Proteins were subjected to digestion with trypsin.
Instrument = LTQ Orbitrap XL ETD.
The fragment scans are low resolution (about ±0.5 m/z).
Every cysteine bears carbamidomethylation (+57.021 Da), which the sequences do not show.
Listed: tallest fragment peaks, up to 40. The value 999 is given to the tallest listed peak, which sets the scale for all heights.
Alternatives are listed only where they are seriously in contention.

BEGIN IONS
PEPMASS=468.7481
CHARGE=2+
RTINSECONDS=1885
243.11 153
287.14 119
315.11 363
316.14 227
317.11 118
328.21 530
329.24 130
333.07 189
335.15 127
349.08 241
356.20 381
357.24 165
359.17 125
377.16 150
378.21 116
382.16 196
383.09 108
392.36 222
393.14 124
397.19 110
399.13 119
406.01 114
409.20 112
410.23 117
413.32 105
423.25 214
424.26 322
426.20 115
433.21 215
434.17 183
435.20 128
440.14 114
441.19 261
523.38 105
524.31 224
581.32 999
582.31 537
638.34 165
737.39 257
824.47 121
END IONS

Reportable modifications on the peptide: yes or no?
No, none to report.

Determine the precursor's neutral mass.
935.482 Da, from (m/z − 1.00728) × 2.

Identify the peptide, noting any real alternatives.
AGGGIGFTTR
Probability: 99%
Alternatives: nothing close

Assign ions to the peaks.
- y3 +TTR, 377.16
- y4 +F, 524.31
- y5 +G, 581.32
- y9^2, 433.21
- b4, 243.11
- b5 +I, 356.20
- b6 +G, 413.32
- y3-H2O, 359.17
- y9-H2O^2, 424.26

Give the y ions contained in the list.
y3, y4, y5 and y9.